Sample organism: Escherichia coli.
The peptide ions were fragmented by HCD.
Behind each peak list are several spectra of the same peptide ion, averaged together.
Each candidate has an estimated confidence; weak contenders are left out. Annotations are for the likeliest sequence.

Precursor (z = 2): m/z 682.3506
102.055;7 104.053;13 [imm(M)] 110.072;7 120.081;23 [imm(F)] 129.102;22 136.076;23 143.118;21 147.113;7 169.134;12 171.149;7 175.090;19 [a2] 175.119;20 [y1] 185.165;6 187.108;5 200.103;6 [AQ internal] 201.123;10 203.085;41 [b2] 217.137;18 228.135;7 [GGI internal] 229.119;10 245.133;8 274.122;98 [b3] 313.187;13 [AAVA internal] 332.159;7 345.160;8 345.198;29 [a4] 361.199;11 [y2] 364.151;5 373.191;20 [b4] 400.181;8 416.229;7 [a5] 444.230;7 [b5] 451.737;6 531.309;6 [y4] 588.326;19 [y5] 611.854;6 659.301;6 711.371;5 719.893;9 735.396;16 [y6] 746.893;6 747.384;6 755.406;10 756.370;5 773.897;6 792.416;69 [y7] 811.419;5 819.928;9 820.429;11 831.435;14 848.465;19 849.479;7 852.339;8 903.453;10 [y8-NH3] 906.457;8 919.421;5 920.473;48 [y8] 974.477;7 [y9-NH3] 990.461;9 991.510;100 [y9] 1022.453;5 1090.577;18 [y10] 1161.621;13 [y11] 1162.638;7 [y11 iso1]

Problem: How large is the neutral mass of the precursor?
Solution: 1362.687 Da, calculated as (m/z − 1.00728) × 2.

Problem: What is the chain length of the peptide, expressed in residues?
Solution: It contains 13 residues.

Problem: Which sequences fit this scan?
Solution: MAAVAQGFGGIWR - 0.99

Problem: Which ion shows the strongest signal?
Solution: It is y9 at m/z 991.510: the last 9 residues (AQGFGGIWR), charge 1+.

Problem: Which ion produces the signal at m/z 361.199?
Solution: The m/z 361.199 peak is y2, meaning the last 2 residues (WR), charge 1+.

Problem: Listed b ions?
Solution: b2, b3, b4 and b5.

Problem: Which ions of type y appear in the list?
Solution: y1, y2, y4, y5, y6, y7, y8, y9, y10 and y11.